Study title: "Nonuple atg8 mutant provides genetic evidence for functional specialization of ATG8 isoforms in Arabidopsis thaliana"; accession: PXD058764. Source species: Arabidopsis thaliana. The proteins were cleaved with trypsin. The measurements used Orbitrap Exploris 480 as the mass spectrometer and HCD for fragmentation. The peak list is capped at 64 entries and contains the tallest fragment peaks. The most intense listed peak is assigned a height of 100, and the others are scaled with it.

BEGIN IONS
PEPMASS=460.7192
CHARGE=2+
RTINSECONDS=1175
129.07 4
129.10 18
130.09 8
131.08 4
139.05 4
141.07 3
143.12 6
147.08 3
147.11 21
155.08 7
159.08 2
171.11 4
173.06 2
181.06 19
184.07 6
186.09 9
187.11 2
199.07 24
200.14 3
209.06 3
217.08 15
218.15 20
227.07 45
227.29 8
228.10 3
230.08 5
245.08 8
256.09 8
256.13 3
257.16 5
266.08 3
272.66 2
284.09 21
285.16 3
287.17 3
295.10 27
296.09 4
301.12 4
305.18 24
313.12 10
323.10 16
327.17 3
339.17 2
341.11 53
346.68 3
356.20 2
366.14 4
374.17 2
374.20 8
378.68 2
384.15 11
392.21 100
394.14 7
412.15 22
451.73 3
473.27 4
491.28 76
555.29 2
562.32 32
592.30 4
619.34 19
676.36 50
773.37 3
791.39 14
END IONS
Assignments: y1 (147.11), y2 (218.15), y3 (305.18), y4 (392.21), y5 (491.28), y6 (562.32), y7 (619.34), y8 (676.36), y9 (791.39), b2 (245.08), y1-H2O (129.10), y1-NH3 (130.09), y2-H2O (200.14), y3-H2O (287.17), y4-H2O (374.20), y5-H2O (473.27), y6-H2O(2+) (272.66), b2-H2O (227.07), b3-H2O (284.09), b4-H2O (341.11), b5-H2O (412.15), a2 (217.08), internal-GA (129.07), internal-SA-CO (131.08), internal-SA-H2O (141.07), internal-AV-CO (143.12), internal-SA (159.08), internal-AV (171.11), internal-DG (173.06), internal-GGA (186.09), internal-VS (187.11), internal-DGG (230.08), internal-GGAV (285.16), internal-DGGA (301.12)
Proposed peptide: EDGGAVSSAK
Match probability: 99%
Mods: none | Molecular formula: C36H61N11O17 | Precursor error: -0.9 ppm | Share of listed intensity explained: 75% | Backbone bonds with an ion: 9 of 9 | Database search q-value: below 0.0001 | Measured neutral mass: 919.424 Da | Order taken from the database: none